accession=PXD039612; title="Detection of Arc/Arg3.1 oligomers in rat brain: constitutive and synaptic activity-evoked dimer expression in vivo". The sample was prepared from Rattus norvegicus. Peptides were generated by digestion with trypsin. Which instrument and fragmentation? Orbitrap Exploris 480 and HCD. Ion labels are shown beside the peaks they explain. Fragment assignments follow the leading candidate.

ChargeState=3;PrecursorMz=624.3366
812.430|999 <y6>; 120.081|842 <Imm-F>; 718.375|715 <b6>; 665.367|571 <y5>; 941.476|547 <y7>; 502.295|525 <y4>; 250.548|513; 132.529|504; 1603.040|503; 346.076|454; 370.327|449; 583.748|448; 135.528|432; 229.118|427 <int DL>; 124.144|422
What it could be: {"FTDLIQLVEFYQLNK": 0.90}
Mods: none
Elemental formula: C89H135N19O25
Monoisotopic mass: 1869.9877 Da
Matched intensity: 55%
Bonds covered: 5 of 14
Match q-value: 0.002
Source protein: Growth factor receptor-bound protein 14 (Grb14, O88900)
Organism: Rattus norvegicus